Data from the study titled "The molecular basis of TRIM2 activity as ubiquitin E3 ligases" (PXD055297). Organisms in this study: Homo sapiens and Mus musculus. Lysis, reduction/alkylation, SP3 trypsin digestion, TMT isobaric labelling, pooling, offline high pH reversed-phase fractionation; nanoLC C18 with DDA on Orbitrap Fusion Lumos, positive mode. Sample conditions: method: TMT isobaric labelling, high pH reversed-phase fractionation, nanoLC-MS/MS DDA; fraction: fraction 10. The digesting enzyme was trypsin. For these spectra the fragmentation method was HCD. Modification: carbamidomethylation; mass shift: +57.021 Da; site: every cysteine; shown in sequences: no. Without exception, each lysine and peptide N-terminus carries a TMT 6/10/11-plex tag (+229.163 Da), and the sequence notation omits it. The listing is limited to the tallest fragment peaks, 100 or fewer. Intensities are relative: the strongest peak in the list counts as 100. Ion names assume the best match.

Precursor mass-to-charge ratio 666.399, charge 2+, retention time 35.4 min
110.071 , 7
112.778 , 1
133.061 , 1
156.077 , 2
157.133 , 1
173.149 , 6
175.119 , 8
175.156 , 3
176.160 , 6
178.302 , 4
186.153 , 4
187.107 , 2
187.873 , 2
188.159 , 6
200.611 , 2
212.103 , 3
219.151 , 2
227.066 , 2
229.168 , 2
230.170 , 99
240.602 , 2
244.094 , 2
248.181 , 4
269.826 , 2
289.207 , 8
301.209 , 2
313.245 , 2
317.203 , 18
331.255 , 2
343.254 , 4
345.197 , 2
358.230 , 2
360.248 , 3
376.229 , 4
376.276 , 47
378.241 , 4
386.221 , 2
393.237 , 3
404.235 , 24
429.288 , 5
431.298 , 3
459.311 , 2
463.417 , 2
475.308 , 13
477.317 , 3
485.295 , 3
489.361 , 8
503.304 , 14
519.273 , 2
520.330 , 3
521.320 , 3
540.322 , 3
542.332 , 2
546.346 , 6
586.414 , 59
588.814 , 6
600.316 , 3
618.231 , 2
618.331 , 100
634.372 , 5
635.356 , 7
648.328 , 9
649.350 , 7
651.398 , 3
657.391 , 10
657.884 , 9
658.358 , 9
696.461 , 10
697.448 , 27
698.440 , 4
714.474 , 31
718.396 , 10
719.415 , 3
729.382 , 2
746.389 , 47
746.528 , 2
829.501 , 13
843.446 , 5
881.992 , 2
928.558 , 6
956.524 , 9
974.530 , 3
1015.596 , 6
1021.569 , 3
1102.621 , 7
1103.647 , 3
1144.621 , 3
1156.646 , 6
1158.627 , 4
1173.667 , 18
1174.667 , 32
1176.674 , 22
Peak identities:
m/z 376.28: y1
m/z 489.36: y2
m/z 586.41: y3
m/z 714.47: y4
m/z 829.50: y5
m/z 1015.60: y7
m/z 317.20: b1
m/z 404.24: b2
m/z 503.30: b3
m/z 618.33: b4
m/z 746.39: b5
m/z 843.45: b6
m/z 956.52: b7
m/z 696.46: y4-H2O
m/z 697.45: y4-NH3
m/z 386.22: b2-H2O
m/z 485.30: b3-H2O
m/z 600.32: b4-H2O
m/z 289.21: a1
m/z 475.31: a3
m/z 718.40: a5
m/z 657.39: precursor-H2O 2+
m/z 657.88: precursor-NH3 2+
m/z 187.11: int(SV)
m/z 244.09: int(DQ)
m/z 230.17: cleaved tag
Proposed peptide: SSVDQPLK
Chance of being right: 0.99
Runners-up: -
Modifications: only the fixed ones; Monoisotopic mass: 1330.7862 Da; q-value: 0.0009; Measured neutral mass: 1330.783 Da